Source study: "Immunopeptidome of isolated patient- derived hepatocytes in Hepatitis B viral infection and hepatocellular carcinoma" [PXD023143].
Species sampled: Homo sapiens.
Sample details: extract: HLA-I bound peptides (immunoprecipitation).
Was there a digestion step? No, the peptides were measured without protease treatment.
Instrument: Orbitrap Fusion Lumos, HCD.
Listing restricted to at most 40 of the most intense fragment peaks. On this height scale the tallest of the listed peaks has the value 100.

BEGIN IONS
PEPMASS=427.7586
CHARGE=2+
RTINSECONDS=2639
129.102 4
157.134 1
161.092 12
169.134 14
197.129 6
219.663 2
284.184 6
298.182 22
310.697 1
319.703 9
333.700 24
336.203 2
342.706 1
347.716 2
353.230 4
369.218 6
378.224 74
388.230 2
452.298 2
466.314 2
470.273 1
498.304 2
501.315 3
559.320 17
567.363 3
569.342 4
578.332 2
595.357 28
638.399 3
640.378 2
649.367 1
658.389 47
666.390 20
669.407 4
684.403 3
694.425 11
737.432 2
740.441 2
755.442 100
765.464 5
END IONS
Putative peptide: VPVRLEAA
ID confidence: 99%
Also possible: n/a
Formula: C38H67N11O11
Calculated monoisotopic mass: 853.5022 Da
Error: +0.6 ppm
Explained intensity: 78%
Cleavages seen: 6 of 7
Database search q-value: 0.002
Protein match: Protein NYNRIN (NYNRIN, Q9P2P1)
Neutral mass: 853.503 Da
Labelled peaks:
m/z 161.092: y2
m/z 169.134: a2
m/z 197.129: b2
m/z 347.716: b6^2
m/z 353.230: PVR internal
m/z 369.218: y7-H2O^2
m/z 378.224: y7^2
m/z 452.298: b4
m/z 466.314: PVRL internal
m/z 470.273: RLEA internal
m/z 498.304: VRLE internal
m/z 559.320: y5
m/z 595.357: PVRLE internal
m/z 640.378: y6-H2O
m/z 658.389: y6
m/z 666.390: PVRLEA internal
m/z 694.425: b6
m/z 737.432: y7-H2O
m/z 755.442: y7
m/z 765.464: b7